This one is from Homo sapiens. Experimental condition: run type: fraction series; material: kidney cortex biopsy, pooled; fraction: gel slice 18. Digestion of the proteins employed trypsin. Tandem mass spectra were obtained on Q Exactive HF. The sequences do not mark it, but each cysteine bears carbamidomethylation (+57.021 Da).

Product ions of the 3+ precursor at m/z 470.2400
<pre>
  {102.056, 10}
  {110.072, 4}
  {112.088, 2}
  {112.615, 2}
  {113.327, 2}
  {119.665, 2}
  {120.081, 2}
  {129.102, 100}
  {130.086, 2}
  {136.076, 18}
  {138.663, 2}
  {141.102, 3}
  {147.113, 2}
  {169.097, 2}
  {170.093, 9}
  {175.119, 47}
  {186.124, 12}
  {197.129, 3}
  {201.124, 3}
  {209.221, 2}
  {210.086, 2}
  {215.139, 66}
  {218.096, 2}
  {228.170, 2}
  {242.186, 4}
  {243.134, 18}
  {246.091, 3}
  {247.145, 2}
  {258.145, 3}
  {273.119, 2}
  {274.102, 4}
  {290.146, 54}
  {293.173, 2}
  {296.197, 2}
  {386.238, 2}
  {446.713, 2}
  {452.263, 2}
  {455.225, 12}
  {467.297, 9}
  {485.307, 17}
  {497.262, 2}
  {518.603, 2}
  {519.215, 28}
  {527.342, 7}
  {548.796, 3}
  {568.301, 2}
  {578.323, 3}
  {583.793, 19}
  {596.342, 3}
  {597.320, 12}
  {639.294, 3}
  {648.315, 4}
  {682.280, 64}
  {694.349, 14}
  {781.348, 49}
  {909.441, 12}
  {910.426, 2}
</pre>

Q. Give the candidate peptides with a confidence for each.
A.
1. LESGLKVYGGDDR, 99%

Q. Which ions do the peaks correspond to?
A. {"215.139": "a2+", "682.280": "y6+", "290.146": "y2+", "781.348": "y7+", "175.119": "y1+", "519.215": "y5+", "583.793": "y11++", "243.134": "b2+", "136.076": "immonium Y", "455.225": "y8++", "909.441": "y8+", "102.056": "immonium E", "648.315": "y12++", "274.102": "internal-ESG", "242.186": "internal-LK", "258.145": "internal-SGL", "273.119": "y2-NH3+", "386.238": "internal-SGLK", "446.713": "y8-NH3++", "112.088": "immonium R-NH3", "228.170": "internal-KV"}

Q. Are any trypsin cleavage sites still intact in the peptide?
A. Cleavage was missed after K6, for a total of 1.

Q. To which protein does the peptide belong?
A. Hydroxyacylglutathione hydrolase, mitochondrial (HAGH, Q16775), residues 117 to 129.